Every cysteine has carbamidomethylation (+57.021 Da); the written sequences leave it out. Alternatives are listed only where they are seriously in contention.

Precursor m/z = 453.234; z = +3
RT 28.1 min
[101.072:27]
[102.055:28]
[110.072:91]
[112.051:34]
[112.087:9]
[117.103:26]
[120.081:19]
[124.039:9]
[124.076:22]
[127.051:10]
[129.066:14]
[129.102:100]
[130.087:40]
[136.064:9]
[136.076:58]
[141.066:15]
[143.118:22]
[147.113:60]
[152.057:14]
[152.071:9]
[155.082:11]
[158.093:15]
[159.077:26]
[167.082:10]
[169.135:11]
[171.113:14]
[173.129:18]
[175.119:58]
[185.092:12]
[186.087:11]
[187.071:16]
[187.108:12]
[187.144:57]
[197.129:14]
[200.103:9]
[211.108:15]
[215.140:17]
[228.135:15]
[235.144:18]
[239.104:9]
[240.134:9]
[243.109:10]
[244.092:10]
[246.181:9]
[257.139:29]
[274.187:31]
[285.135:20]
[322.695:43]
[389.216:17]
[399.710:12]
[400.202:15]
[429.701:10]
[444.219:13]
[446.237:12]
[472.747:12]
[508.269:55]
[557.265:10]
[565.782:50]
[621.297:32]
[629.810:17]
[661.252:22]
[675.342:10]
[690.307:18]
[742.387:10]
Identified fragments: 175.119 -> y1; 322.695 -> y5(2+); 472.747 -> y8(2+); 508.269 -> y9(2+); 565.782 -> y10(2+); 629.810 -> y11(2+); 228.135 -> b2; 158.093 -> y1-NH3; 742.387 -> y6-NH3; 557.265 -> y10-NH3(2+); 621.297 -> y11-NH3(2+); 211.108 -> b2-NH3; 101.072 -> imm. Q; 102.055 -> imm. E; 112.087 -> imm. R-NH3
Interpretation: VQDANADAERIR 0.99
PTMs: none
Matched intensity: 27%
Bonds covered: 6 of 11
Species: Caenorhabditis elegans
Observed mass: 1356.680 Da
Order taken from the database: N5-D7, A8-I11

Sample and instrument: The study covers Caenorhabditis elegans and Homo sapiens. The digestion used trypsin. Fragment spectra were generated by HCD and measured on Q Exactive HF.